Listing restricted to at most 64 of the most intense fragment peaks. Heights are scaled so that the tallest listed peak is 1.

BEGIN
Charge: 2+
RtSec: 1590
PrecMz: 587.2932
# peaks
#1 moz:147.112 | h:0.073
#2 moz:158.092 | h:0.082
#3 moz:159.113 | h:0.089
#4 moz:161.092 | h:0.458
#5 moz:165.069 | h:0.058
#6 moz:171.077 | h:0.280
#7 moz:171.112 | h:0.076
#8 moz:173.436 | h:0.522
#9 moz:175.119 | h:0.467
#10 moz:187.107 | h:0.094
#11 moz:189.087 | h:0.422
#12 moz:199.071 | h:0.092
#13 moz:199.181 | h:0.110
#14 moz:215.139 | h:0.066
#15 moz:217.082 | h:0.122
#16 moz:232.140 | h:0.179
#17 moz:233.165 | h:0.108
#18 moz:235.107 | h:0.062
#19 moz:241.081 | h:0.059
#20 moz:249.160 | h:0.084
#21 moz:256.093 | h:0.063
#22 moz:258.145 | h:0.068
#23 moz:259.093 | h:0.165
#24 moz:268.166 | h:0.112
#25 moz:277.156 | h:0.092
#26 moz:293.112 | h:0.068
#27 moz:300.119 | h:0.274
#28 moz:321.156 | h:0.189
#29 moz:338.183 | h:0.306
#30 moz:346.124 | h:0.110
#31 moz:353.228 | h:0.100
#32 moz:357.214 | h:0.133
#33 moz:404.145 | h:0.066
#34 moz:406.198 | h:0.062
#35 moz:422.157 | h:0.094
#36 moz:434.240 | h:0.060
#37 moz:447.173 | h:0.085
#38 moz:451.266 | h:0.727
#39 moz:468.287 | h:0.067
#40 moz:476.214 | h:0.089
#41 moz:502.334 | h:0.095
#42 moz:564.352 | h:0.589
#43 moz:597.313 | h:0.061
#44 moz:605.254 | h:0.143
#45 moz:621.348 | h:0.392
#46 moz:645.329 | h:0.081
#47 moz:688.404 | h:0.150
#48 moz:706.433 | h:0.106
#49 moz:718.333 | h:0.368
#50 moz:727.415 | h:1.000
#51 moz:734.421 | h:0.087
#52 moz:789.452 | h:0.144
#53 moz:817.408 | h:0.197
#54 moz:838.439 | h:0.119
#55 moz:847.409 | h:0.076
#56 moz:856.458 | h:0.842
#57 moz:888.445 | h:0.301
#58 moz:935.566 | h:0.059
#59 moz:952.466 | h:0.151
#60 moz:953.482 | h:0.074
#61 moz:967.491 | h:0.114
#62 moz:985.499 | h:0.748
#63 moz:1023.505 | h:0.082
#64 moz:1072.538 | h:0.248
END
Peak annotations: y1-NH3 = 158.09; a2 = 161.09; b2-H2O = 171.08; y1 = 175.12; b2 = 189.09; internal SE-H2O = 199.07; internal SE = 217.08; internal EE-H2O = 241.08; internal YI-CO = 249.16; internal EE = 259.09; internal YI = 277.16; internal EY = 293.11; b3-H2O = 300.12; y2-NH3 = 321.16; y2 = 338.18; internal SEE = 346.12; internal EEY-H2O = 404.15; internal EYI = 406.20; internal EEY = 422.16; y3-NH3 = 434.24; b4 = 447.17; y3 = 451.27; y4 = 564.35; y5 = 727.42; y6-H2O = 838.44; y6 = 856.46; y7-H2O = 967.49; y7 = 985.50; y8 = 1072.54
Sequence: TSEEYIIYR
ID confidence: 99%
Modifications: none
Monoisotopic mass: 1172.5714 Da
Bond coverage: 8 of 8
Species: Clostridioides difficile
Stretches of unproven order: none

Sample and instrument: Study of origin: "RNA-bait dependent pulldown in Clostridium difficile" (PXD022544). Sample: Clostridioides difficile 630. The digest was prepared with trypsin. Measured on Orbitrap Fusion (HCD).